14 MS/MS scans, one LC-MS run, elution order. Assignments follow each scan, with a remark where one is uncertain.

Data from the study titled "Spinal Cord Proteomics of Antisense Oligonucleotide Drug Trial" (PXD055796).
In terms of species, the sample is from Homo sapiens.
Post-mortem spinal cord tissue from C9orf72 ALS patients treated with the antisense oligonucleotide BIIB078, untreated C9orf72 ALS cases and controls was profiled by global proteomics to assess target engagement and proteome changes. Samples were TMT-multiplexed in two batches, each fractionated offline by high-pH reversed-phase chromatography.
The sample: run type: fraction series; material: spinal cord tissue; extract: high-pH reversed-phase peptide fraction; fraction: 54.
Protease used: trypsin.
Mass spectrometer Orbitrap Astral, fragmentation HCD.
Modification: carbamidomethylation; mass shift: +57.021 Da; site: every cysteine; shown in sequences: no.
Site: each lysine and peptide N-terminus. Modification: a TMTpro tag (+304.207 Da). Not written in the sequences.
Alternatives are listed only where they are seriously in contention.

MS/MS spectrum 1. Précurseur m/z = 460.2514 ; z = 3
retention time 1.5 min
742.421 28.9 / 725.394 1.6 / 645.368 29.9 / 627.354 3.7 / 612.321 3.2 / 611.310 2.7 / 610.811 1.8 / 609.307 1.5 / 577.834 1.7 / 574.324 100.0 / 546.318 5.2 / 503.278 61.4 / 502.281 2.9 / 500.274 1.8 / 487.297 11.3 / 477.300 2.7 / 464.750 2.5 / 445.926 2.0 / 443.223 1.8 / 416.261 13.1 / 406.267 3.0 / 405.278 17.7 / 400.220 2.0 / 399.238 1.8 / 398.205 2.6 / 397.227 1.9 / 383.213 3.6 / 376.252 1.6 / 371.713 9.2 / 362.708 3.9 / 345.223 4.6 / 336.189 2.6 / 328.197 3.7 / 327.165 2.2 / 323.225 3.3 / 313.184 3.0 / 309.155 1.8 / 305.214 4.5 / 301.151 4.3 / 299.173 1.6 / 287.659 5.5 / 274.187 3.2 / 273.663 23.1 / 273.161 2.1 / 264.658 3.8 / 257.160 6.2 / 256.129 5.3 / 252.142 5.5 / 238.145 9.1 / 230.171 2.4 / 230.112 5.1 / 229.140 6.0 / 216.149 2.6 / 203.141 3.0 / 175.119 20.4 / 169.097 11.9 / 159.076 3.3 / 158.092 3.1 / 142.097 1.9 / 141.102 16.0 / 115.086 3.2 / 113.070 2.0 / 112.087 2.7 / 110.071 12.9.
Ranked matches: none found

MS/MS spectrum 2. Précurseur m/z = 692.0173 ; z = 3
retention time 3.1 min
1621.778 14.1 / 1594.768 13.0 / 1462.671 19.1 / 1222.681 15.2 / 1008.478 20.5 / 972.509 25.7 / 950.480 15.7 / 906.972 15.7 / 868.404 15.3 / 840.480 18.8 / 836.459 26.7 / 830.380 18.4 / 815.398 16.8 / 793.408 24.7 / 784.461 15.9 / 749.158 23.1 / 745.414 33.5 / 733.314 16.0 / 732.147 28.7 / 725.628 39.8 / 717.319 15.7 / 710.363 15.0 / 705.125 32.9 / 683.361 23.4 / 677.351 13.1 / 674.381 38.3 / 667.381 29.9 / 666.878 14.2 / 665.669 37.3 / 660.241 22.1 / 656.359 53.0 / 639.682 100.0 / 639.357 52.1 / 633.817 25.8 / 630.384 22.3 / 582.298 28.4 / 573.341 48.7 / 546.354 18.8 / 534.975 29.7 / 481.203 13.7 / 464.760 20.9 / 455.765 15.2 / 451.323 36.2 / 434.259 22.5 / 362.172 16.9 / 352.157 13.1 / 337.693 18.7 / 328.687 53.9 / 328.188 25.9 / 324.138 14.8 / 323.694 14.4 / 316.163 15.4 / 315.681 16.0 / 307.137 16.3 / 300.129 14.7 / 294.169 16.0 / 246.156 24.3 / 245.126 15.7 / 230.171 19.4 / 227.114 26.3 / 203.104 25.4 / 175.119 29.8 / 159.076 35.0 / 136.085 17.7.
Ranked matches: unknown

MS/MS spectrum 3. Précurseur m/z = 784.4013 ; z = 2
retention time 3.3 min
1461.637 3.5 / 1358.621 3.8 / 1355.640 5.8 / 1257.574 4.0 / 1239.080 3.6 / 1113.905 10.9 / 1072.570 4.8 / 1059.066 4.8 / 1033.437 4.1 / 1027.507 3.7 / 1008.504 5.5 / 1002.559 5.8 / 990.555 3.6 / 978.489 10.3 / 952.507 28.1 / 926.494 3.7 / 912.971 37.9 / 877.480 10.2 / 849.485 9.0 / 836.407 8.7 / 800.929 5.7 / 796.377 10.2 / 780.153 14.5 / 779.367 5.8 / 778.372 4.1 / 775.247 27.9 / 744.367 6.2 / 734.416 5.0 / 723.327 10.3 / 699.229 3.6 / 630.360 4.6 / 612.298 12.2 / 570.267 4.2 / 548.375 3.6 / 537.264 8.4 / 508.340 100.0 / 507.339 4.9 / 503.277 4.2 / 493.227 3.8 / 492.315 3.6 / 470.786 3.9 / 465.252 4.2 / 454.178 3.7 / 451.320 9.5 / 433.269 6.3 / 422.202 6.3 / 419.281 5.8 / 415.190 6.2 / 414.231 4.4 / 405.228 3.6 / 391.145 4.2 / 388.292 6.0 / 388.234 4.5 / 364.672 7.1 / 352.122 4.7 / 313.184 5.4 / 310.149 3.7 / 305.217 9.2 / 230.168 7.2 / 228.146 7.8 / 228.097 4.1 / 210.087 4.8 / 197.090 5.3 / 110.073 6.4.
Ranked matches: none found

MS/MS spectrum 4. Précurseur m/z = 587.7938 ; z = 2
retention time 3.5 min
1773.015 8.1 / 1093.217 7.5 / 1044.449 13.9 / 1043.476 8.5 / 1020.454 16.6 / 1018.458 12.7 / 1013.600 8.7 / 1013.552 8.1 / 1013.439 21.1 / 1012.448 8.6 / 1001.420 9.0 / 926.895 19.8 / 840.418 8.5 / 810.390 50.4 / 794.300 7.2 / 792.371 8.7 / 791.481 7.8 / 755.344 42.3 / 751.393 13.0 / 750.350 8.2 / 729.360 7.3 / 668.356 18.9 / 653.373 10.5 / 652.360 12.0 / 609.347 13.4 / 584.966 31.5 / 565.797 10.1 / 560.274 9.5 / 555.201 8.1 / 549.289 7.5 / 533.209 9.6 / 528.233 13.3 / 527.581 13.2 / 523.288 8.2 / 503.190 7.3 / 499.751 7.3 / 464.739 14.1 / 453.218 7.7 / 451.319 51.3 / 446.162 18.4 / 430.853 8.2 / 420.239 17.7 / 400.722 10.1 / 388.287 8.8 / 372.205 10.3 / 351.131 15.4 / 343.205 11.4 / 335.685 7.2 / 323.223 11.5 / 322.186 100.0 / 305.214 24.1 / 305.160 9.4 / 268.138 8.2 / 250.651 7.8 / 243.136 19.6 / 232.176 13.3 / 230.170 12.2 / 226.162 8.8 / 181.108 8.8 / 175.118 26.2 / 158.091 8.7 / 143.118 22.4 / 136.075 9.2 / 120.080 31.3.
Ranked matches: not identified

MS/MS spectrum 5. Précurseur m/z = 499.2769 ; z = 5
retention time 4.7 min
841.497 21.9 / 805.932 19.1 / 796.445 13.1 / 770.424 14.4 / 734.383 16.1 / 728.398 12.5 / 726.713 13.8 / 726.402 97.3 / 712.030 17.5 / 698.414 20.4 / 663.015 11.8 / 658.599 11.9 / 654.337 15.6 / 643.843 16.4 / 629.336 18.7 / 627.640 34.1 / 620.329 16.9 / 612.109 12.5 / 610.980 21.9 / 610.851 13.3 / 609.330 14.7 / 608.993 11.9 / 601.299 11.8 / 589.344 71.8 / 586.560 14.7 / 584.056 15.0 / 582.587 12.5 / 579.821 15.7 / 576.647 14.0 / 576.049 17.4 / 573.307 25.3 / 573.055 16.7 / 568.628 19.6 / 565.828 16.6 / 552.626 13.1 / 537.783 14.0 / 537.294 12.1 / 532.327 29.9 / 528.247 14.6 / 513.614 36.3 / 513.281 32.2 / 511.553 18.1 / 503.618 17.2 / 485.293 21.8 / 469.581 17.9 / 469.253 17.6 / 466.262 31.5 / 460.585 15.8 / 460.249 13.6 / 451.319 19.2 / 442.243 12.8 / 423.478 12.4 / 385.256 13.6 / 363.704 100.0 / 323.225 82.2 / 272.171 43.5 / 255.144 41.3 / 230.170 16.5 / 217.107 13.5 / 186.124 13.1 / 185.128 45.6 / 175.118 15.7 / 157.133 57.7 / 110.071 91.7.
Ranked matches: none found

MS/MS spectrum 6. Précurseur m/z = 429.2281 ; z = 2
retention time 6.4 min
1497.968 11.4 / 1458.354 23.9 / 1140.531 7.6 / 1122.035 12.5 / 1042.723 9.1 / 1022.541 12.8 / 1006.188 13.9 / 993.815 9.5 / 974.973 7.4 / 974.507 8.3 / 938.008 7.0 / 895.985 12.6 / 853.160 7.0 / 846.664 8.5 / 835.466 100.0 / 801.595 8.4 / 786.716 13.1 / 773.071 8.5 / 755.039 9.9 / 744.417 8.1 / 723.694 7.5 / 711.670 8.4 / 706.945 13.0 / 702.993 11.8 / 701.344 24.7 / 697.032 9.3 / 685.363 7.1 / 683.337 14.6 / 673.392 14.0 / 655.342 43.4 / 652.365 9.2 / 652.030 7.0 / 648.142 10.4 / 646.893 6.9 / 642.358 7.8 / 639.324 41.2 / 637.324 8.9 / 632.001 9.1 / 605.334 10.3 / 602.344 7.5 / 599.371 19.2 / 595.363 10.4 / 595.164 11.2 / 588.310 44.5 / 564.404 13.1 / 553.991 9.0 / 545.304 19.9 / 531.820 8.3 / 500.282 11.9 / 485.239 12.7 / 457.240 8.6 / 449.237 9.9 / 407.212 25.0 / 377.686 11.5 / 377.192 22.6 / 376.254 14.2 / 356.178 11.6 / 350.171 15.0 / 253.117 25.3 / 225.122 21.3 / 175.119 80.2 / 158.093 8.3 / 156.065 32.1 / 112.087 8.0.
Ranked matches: no peptide assigned

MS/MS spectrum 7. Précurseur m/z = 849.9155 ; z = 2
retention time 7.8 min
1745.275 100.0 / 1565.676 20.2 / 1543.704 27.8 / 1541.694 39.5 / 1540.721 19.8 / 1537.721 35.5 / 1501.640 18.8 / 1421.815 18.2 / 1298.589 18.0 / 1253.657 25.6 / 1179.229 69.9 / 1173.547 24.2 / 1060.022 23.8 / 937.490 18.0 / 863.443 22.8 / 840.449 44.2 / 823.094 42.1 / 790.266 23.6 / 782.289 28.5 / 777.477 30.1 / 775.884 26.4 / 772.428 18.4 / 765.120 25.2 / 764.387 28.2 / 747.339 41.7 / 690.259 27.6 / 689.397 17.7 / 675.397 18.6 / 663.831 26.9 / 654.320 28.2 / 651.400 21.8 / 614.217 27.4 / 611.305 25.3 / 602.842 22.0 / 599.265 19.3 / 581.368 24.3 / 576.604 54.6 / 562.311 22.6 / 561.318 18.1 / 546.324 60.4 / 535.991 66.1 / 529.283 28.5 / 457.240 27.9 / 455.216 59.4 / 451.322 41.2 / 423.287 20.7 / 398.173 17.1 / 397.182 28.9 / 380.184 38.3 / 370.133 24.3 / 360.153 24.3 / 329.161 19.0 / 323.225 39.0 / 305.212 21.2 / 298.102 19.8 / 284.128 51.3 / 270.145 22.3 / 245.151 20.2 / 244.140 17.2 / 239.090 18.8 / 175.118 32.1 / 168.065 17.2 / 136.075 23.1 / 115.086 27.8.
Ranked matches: none found

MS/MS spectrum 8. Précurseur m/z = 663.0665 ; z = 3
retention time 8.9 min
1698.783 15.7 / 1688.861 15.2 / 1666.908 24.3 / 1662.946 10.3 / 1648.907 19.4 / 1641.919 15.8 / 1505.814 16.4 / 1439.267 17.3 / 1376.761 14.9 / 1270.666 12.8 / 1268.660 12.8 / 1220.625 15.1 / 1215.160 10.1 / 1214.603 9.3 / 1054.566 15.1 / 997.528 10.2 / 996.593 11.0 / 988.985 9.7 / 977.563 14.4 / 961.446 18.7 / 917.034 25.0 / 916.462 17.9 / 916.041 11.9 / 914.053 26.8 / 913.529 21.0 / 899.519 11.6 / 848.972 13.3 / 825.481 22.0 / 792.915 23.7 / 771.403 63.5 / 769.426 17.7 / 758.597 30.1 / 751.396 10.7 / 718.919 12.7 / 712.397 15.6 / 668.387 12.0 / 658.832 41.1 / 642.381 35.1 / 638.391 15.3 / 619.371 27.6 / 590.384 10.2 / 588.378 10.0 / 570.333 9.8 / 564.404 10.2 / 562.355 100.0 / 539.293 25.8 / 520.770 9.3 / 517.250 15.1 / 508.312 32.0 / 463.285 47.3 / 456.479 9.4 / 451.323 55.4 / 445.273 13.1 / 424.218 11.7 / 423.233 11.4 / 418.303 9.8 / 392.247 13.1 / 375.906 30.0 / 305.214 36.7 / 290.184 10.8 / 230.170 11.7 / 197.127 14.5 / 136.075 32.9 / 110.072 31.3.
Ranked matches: no peptide assigned

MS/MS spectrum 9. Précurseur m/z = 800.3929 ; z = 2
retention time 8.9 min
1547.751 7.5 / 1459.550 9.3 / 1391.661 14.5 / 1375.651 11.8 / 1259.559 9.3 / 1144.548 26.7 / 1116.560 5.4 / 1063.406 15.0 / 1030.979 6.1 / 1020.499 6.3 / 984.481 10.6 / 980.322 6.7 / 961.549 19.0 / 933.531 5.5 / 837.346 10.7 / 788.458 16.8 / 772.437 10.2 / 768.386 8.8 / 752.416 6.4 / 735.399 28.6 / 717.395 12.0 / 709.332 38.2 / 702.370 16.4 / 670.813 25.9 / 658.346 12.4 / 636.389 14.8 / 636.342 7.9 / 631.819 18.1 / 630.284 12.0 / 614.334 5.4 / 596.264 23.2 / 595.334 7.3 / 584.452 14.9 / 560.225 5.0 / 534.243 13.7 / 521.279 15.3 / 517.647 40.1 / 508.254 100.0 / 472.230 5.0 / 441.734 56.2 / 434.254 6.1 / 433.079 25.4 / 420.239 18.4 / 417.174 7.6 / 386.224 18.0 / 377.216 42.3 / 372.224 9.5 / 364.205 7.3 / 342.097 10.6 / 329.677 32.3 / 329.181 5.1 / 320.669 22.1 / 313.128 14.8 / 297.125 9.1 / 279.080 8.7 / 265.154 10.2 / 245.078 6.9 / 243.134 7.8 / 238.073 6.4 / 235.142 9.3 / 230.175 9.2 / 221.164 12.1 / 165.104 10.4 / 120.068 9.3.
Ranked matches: not identified

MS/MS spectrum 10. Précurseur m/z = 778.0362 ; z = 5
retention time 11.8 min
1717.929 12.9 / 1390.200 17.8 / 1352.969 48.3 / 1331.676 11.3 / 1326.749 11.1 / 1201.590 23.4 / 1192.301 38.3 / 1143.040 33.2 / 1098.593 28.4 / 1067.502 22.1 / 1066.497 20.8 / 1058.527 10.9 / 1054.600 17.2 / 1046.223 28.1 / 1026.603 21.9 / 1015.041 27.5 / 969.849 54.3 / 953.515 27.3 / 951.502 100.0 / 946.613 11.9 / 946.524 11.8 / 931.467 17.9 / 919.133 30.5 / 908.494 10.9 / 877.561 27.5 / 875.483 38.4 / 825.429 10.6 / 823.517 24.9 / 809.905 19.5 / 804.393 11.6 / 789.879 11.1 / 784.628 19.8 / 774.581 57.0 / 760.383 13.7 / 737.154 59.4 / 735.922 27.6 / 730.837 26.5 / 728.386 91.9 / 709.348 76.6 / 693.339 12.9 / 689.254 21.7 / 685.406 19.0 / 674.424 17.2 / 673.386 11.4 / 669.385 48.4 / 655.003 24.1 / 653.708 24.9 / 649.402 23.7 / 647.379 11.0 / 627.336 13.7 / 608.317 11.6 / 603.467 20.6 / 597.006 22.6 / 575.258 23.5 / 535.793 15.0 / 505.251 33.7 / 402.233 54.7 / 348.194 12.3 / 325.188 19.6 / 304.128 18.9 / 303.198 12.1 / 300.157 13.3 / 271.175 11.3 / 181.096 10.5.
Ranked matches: none found

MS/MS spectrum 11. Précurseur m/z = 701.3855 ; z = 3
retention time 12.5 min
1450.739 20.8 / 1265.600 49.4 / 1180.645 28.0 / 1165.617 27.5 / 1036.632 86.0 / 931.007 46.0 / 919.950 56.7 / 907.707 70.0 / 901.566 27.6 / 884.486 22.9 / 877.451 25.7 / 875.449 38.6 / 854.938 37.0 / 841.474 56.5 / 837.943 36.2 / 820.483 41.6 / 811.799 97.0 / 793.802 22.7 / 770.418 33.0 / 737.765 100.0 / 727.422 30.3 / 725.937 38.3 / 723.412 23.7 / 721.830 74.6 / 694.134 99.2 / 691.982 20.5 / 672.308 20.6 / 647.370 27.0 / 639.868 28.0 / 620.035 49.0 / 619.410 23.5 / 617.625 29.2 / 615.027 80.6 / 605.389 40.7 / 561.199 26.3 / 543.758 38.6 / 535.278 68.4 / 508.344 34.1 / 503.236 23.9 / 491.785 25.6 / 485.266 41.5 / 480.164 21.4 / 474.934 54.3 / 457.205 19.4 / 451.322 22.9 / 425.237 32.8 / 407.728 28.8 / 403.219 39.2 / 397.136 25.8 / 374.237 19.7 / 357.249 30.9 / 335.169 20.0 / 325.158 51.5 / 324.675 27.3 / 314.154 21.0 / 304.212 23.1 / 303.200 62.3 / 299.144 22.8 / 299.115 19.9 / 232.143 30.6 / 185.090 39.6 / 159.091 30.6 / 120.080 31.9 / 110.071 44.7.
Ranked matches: no peptide assigned

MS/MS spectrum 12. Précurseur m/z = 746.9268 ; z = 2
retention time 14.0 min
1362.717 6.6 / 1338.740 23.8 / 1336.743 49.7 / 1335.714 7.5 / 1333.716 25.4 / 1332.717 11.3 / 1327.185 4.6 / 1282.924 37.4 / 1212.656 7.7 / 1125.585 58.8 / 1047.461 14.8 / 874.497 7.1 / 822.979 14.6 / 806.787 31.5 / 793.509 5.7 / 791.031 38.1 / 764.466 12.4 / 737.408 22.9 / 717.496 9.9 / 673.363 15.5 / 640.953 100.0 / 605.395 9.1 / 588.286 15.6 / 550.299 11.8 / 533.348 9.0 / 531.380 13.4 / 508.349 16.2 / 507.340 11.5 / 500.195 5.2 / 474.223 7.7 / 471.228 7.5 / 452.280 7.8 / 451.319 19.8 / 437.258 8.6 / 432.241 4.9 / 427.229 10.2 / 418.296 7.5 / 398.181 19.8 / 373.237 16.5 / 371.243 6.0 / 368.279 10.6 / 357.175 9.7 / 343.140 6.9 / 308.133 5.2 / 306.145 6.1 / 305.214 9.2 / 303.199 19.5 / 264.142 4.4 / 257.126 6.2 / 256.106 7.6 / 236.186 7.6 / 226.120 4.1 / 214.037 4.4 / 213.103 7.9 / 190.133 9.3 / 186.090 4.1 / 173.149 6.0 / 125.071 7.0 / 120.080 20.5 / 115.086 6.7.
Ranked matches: unassigned

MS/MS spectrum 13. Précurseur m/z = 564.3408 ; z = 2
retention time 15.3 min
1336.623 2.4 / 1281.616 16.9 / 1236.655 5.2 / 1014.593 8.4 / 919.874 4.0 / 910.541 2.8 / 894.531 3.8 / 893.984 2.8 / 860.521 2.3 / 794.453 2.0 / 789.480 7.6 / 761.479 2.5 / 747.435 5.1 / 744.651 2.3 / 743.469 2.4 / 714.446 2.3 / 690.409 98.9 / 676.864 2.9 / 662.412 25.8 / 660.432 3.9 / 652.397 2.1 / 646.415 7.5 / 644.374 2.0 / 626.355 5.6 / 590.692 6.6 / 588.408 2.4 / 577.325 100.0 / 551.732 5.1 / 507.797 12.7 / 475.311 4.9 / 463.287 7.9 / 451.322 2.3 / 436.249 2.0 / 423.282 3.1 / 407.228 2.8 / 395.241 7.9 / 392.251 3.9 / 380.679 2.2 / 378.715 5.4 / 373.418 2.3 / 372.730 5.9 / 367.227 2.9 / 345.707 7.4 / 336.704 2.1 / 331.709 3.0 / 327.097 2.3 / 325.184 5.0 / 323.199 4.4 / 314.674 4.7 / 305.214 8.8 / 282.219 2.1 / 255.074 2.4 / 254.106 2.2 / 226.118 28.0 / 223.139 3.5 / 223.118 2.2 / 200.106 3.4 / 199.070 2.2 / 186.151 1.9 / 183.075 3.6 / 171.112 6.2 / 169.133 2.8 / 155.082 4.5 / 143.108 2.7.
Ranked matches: no confident match

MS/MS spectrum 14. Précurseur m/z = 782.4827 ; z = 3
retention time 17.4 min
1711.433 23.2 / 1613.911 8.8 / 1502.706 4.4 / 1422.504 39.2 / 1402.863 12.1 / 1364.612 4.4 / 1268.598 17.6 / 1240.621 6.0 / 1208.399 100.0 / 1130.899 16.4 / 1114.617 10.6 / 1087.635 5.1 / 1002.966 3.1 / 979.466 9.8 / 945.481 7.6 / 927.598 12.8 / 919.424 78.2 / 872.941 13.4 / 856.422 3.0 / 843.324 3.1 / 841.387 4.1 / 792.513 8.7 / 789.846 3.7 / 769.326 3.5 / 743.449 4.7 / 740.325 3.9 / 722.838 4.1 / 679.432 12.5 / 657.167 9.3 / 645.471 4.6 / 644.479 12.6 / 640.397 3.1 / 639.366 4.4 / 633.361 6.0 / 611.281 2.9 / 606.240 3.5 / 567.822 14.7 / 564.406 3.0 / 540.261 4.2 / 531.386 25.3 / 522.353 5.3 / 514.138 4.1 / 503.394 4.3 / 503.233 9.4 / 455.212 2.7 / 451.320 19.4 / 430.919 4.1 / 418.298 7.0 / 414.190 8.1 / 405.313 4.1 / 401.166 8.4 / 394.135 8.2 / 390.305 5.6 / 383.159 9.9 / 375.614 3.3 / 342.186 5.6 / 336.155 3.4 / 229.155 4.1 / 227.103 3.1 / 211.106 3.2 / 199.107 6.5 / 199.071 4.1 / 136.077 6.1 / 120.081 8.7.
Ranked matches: {"ILIPWLLSPESLDIK": "95%"}
Peaks accounted for:
m/z 390.305: a1
m/z 418.298: b1
m/z 451.320: y1
m/z 503.394: a2
m/z 531.386: b2
m/z 564.406: y2
m/z 679.432: y3
m/z 792.513: y4
m/z 927.598: b5
m/z 1087.635: y7-H2O